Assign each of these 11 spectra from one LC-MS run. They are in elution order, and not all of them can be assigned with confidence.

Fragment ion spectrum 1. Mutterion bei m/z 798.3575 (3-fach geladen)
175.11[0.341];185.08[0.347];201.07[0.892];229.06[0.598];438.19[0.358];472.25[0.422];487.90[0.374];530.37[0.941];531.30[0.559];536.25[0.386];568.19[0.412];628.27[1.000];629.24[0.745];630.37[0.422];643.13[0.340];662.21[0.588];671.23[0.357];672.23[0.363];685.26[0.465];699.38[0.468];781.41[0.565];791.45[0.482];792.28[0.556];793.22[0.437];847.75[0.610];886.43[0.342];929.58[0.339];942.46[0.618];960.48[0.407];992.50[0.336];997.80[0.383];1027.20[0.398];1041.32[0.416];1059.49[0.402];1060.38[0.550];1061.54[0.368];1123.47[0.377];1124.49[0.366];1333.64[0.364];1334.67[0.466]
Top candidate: DILGHYVGSFEDPYHSHC[Carbamidomethyl]MK at M+1
Probability correct: 0.90
Mods: carbamidomethylation on C18
Matched intensity: 39%
Bond coverage: 9 of 19
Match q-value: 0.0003
Order taken from the database: D1-I2, L3-G4, V7-S9, F10-D12, P13-H15, S16-H17, C18-M19
Explained peaks:
- y3, 438.19
- y5, 662.21
- y8, 1059.49
- y8(2+), 530.37
- y14(2+), 847.75
- y16(2+), 997.80
- b2, 229.06
- b5, 536.25
- b6, 699.38
- b9, 942.46
- b12, 1333.64
- b19(2+), 1123.47
- a2, 201.07
- precursor-H2O(3+), 792.28

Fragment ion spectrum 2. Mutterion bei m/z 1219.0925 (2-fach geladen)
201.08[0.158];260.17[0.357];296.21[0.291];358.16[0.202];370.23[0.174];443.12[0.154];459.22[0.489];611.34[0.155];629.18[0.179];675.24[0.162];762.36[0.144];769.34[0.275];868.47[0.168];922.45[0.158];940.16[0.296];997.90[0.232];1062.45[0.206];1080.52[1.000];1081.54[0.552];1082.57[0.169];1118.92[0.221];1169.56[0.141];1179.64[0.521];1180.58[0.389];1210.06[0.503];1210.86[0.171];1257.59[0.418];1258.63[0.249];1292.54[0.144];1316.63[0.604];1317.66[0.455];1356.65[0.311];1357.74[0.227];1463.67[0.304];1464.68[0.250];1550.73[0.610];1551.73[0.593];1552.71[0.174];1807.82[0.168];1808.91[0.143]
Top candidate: VTLEDAGTVSFHVGTC[Carbamidomethyl]SSEAQLK at M+1
Probability correct: 0.99
Mods: carbamidomethylation on C16
Matched intensity: 92%
Bond coverage: 14 of 22
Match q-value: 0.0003
Order taken from the database: V1-T2, L3-E4, G7-V9, G14-T15, S18-E19, A20-Q21, L22-K23
Explained peaks:
- y2, 260.17
- y4, 459.22
- y6, 675.24
- y7, 762.36
- y8, 922.45
- y10, 1080.52
- y11, 1179.64
- y12, 1316.63
- y13, 1463.67
- y14, 1550.73
- y17, 1807.82
- y18(2+), 940.16
- y19(2+), 997.90
- y21(2+), 1118.92
- b2, 201.08
- b4, 443.12
- b6, 629.18
- b12, 1257.59
- b13, 1356.65
- y3-H2O, 370.23
- b3-H2O, 296.21
- b6-H2O, 611.34
- b8-H2O, 769.34
- b9-H2O, 868.47
- y10-H2O or y20(2+), 1062.45
- precursor-H2O(2+), 1210.06
- y10+i, 1081.54
- y11+i, 1180.58
- b12+i, 1258.63
- y12+i, 1317.66
- b13+i, 1357.74
- y13+i, 1464.68
- y14+i, 1551.73
- y17+i, 1808.91

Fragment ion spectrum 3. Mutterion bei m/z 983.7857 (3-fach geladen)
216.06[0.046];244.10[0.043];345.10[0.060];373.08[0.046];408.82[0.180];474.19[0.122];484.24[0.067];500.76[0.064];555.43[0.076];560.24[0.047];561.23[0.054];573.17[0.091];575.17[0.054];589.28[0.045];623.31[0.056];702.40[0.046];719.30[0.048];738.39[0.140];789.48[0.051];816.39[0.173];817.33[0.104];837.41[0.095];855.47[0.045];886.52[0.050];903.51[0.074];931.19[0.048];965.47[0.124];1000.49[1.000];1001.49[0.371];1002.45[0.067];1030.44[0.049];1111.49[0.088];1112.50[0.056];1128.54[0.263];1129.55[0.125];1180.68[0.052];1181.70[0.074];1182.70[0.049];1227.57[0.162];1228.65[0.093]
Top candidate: TNEEVSLSGIDSEC[Carbamidomethyl]TVVQ[Deamidated]PSPGSQSNAR
Probability correct: 0.50
Close rivals: TNEEVSLSGIDSEC[Carbamidomethyl]TVVQPSPGSQSNAR at M+1, 0.40
Explained peaks (first sequence):
- y5, 575.17
- y7, 719.30
- y8, 816.39
- y8(2+), 408.82
- y9, 903.51
- y10, 1000.49
- y10(2+), 500.76
- y11, 1129.55
- b2, 216.06
- b3, 345.10
- b4, 474.19
- b5, 573.17
- b10, 1030.44
- y7-NH3, 702.40
- y11-H2O, 1111.49
- b11-NH3, 1128.54
- y8+i, 817.33
- y10+i, 1001.49

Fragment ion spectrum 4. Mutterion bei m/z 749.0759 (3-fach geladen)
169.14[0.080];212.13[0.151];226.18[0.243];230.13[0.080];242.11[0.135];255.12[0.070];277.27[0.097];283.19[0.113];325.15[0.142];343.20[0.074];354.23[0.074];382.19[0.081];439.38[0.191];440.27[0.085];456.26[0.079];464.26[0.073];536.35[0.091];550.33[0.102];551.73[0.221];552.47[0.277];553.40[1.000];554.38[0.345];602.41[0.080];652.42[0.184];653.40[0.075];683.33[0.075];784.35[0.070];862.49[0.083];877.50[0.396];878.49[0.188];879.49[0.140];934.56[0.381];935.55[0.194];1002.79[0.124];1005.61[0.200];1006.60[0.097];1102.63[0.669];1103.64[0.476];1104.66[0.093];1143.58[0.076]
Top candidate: QTLPR[Deamidated]GGPAYTPAGPQVPPLAR
Probability correct: 0.85
Close rivals: something unlisted, 0.15
Mods: citrullination on R5
Matched intensity: 75%
Bond coverage: 10 of 21
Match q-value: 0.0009
Order taken from the database: Q1-T2, P4-Y10, P15-Q16, P19-R22
Explained peaks:
- y4, 456.26
- y5, 553.40
- y5(2+), 277.27
- y6, 652.42
- y8, 877.50
- y8(2+), 439.38
- y9, 934.56
- y10, 1005.61
- y11, 1102.63
- y11(2+), 551.73
- y12(2+), 602.41
- b2, 230.13
- b3, 343.20
- b11, 1143.58
- y5-NH3, 536.35
- b2-H2O, 212.13
- b3-H2O, 325.15
- b9-NH3, 862.49
- y5+i, 554.38
- y6+i, 653.40
- y8+i, 878.49
- y9+i, 935.55
- y10+i, 1006.60
- y11+i, 1103.64

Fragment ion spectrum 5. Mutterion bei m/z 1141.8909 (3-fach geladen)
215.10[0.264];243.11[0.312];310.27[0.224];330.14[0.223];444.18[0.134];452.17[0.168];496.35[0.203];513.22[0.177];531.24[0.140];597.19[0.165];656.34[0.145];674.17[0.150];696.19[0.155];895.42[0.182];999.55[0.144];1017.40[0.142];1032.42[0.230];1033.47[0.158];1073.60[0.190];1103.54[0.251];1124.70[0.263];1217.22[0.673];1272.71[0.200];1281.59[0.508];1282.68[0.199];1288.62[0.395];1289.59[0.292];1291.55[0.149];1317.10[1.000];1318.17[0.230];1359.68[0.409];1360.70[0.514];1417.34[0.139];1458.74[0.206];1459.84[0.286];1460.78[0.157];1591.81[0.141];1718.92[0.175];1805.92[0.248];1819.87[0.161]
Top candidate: IESSSSTVAEGQTLDLSC[Carbamidomethyl]VVAGQ[Deamidated]AHAQVTWYK
Probability correct: 0.75
Close rivals: something unlisted, 0.25
Explained peaks:
- y2, 310.27
- y3, 496.35
- y4, 597.19
- y5, 696.19
- y7, 895.42
- y9, 1103.54
- y12, 1360.70
- y13, 1459.84
- y15, 1718.92
- y16, 1805.92
- y18(2+), 1017.40
- y20(2+), 1124.70
- y22(2+), 1217.22
- y23(2+), 1281.59
- y24(2+), 1317.10
- y26(2+), 1417.34
- b2, 243.11
- b3, 330.14
- b7-H2O, 674.17
- b26-H2O(2+), 1291.55
- a2, 215.10
- y11-NH3 or y23-H2O(2+), 1272.71

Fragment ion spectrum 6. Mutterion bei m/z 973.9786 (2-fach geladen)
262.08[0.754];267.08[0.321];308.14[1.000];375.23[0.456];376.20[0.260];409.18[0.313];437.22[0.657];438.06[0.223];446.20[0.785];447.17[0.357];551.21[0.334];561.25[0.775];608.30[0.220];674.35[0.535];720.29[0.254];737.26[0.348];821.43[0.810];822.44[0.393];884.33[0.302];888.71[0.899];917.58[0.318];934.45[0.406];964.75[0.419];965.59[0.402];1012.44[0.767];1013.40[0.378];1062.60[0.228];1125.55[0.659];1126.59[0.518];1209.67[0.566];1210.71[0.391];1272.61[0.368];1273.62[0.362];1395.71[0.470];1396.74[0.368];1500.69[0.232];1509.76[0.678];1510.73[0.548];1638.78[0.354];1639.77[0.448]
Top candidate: IGHENGEFQIFLDALDK at M+1
Probability correct: 0.45
Close rivals: IGHENGEFQ[Deamidated]IFLDALDK, 0.45
Explained peaks (first sequence):
- y2, 262.08
- y3, 375.23
- y4, 446.20
- y5, 561.25
- y6, 674.35
- y7, 821.43
- y8, 934.45
- y9, 1062.60
- y10, 1209.67
- y12, 1395.71
- y13, 1509.76
- y14, 1638.78
- y15(2+), 888.71
- b3, 308.14
- b4, 437.22
- b5, 551.21
- b6, 608.30
- b7, 737.26
- b8, 884.33
- b9, 1012.44
- b10, 1125.55
- b11, 1272.61
- b13, 1500.69
- b7-NH3, 720.29
- a4, 409.18
- precursor-H2O(2+), 964.75
- b4+i, 438.06
- y7+i, 822.44
- b9+i, 1013.40
- b10+i, 1126.59
- y10+i, 1210.71
- b11+i, 1273.62
- y12+i, 1396.74
- y13+i, 1510.73
- y14+i, 1639.77

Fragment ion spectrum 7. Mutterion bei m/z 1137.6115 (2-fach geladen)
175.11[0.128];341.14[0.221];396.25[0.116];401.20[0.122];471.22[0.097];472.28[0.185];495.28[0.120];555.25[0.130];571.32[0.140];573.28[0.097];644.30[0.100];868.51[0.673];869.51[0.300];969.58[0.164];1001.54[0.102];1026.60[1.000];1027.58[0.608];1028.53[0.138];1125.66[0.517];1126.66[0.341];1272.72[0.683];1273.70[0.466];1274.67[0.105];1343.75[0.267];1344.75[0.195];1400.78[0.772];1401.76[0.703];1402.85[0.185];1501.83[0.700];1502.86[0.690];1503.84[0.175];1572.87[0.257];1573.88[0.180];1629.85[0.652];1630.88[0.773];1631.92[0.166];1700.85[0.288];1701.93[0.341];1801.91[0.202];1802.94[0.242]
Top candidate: AVIGMTAGATGAFVGTPAEVALIR at M+1
Probability correct: 0.45
Close rivals: something unlisted, 0.55
Explained peaks:
- y1, 175.11
- y3, 401.20
- y5, 571.32
- y8, 868.51
- y9, 969.58
- y10, 1026.60
- y11, 1125.66
- y12, 1272.72
- y13, 1343.75
- y14, 1400.78
- y15, 1501.83
- y16, 1572.87
- y17, 1629.85
- y18, 1700.85
- b4, 341.14
- b6, 573.28
- b7, 644.30
- b12, 1001.54
- b6-H2O, 555.25
- b5 or y4, 472.28
- b20 or y19, 1801.91
- y8+i, 869.51
- y10+i, 1027.58
- y11+i, 1126.66
- y12+i, 1273.70
- y13+i, 1344.75
- y14+i, 1401.76
- y15+i, 1502.86
- y17+i, 1630.88
- y18+i, 1701.93

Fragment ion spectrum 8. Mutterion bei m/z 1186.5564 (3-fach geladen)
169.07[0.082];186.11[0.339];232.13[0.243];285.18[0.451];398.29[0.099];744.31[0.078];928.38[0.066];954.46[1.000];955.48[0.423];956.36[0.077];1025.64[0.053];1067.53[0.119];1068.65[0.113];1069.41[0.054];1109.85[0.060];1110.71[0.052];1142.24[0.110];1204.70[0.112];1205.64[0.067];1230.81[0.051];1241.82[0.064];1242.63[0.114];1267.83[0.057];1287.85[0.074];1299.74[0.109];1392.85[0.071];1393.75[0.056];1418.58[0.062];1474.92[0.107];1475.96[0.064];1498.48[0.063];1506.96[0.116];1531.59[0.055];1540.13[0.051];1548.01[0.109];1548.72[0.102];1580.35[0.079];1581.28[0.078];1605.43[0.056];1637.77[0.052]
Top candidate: GQVLFNNWDSIFSGHGGQFNM[Oxidation]HIPIYSFDGR at M+1
Probability correct: 0.85
Close rivals: GQVLFNNWDSIFSGHGGQFN[Deamidated]M[Oxidation]HIPIYSFDGR, 0.05
Mods: oxidation on M21
Matched intensity: 69%
Bond coverage: 12 of 30
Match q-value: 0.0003
Order taken from the database: G1-Q2, D9-I11, F12-M21, P24-I25, Y26-D29, G30-R31
Explained peaks (first sequence):
- y2, 232.13
- y6, 744.31
- y8, 954.46
- y9, 1067.53
- y10, 1204.70
- y20(2+), 1142.24
- y23(2+), 1299.74
- y24(2+), 1392.85
- y26(2+), 1506.96
- y27(2+), 1580.35
- b2, 186.11
- b3, 285.18
- b4, 398.29
- b2-NH3, 169.07
- b14-NH3, 1548.72
- y8+i, 955.48
- y10+i, 1205.64

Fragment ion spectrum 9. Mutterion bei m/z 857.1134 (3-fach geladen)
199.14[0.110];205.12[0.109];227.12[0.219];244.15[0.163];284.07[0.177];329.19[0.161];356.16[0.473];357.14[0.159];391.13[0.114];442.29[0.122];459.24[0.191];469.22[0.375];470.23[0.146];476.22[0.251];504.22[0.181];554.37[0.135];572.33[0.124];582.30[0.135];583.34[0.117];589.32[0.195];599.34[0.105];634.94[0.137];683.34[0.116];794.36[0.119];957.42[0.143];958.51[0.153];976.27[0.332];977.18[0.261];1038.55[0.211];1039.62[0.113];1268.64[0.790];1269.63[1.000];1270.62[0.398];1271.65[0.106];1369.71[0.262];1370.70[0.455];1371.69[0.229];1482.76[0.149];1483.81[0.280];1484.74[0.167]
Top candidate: unknown

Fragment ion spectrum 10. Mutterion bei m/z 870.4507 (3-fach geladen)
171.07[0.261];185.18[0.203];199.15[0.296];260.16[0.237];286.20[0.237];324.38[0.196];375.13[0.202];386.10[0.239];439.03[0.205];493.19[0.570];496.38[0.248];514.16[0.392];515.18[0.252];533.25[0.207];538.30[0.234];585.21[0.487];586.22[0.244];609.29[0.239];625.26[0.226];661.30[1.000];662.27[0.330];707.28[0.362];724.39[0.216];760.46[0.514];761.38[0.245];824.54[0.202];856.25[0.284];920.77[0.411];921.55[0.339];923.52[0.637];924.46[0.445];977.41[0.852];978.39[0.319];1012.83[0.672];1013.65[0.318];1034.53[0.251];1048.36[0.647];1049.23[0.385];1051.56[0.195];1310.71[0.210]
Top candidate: VVSPIIDVINMDNFQYVGASADLK at M+1
Probability correct: 0.90
Mods: none
Matched intensity: 39%
Bond coverage: 12 of 23
Order taken from the database: P4-I5, V8-F14, G18-A19, S20-A21, L23-K24
Explained peaks:
- y2, 260.16
- y3, 375.13
- y5, 533.25
- y7, 661.30
- y8, 760.46
- y9, 923.52
- y10, 1051.56
- b2, 199.15
- b3, 286.20
- b5, 496.38
- b6, 609.29
- b7, 724.39
- y10-NH3, 1034.53
- y7+i, 662.27
- y8+i, 761.38
- y9+i, 924.46

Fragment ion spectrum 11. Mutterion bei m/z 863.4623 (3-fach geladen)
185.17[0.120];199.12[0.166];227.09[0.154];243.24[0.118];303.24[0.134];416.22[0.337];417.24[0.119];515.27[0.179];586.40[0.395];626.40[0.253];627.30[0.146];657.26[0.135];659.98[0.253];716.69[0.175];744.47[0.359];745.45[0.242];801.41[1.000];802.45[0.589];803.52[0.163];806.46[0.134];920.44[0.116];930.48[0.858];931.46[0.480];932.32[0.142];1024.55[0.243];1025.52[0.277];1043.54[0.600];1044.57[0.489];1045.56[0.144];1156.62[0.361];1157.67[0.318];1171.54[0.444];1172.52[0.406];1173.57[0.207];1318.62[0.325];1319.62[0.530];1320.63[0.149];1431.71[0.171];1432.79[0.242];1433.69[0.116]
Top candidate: IVVQGEPGDEFFIILEGSAAVLQR at M+1
Probability correct: 0.85
Close rivals: something unlisted, 0.15
Mods: none
Matched intensity: 77%
Bond coverage: 13 of 23
Order taken from the database: I1-E10, Q23-R24
Explained peaks:
- y2, 303.24
- y3, 416.22
- y4, 515.27
- y5, 586.40
- y6, 657.26
- y7, 744.47
- y8, 801.41
- y9, 930.48
- y10, 1043.54
- y11, 1156.62
- b10, 1024.55
- b11, 1171.54
- b12, 1318.62
- b12(2+), 659.98
- b13, 1431.71
- b13(2+), 716.69
- y10-H2O, 1025.52
- a2, 185.17
- b6 or y12-H2O(2+), 626.40
- y3+i, 417.24
- y8+i, 802.45
- y9+i, 931.46
- y10+i, 1044.57
- y11+i, 1157.67
- b11+i, 1172.52

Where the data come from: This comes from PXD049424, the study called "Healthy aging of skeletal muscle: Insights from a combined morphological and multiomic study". organism=Homo sapiens. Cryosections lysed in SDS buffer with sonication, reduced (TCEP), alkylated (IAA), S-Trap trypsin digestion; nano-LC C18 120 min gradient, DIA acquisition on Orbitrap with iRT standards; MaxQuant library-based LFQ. The proteins were cleaved with trypsin. These are HCD spectra acquired on Orbitrap Fusion Lumos. Fragment tolerance: 0.5 m/z.